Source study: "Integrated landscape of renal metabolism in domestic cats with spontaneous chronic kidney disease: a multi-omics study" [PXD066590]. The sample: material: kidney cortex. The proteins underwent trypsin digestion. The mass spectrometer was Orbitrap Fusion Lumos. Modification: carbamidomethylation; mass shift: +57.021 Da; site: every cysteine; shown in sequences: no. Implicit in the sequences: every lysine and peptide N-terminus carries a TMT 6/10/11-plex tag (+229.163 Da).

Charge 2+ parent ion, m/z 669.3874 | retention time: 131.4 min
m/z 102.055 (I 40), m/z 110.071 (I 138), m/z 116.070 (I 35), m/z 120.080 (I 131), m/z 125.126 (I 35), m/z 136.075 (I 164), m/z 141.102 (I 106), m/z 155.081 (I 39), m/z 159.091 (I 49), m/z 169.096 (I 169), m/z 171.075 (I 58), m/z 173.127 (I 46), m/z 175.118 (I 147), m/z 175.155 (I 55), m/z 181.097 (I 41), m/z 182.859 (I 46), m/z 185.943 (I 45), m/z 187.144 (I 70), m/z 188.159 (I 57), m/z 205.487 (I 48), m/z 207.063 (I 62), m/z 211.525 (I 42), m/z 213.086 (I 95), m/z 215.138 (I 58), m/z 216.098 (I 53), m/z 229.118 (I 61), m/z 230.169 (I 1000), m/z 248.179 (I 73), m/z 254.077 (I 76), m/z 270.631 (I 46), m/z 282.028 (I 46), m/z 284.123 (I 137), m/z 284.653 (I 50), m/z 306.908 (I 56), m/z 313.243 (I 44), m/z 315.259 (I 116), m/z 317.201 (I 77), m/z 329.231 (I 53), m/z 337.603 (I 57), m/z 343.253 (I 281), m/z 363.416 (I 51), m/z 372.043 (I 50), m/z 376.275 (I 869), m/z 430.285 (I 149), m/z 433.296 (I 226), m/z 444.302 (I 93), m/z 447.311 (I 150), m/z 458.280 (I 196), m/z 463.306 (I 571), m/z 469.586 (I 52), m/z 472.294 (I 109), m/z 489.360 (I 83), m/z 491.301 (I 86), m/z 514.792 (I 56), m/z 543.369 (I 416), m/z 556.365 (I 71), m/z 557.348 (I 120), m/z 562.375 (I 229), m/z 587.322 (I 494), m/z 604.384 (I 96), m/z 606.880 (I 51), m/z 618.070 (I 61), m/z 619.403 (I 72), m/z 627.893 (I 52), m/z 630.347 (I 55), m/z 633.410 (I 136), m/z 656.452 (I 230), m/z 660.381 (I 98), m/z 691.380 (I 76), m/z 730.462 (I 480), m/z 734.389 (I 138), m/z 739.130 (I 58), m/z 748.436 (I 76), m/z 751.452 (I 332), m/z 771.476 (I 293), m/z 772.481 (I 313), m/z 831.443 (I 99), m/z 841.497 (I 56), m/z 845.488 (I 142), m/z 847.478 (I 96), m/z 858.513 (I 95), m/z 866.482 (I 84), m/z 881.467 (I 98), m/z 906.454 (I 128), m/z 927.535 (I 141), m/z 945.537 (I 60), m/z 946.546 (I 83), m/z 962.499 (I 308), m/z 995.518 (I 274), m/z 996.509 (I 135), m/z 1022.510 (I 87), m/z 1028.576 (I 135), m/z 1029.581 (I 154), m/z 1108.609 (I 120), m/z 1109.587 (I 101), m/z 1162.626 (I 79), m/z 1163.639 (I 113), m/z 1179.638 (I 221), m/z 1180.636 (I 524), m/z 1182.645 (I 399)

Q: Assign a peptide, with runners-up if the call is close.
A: LEDFLDK
Confidence: confident, 99%

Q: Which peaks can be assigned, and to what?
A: {"102.055": "immonium E", "120.080": "immonium F", "230.169": "cleaved tag", "315.259": "a1", "343.253": "b1", "376.275": "y1", "444.302": "a2", "472.294": "b2", "491.301": "y2", "587.322": "b3", "604.384": "y3", "660.381": "precursor-H2O++", "734.389": "b4", "751.452": "y4", "847.478": "b5", "866.482": "y5", "962.499": "b6", "995.518": "y6"}

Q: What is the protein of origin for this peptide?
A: Transporter (SLC6A18, A0ABI7VSZ6), residues 371 to 377.

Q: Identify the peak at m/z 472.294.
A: m/z 472.294 represents b2, namely the first 2 residues (LE), charge 1+.

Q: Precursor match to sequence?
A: By calculation the m/z is 669.3895, which means an error of -3.1 ppm.

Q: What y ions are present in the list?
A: y1, y2, y3, y4, y5 and y6.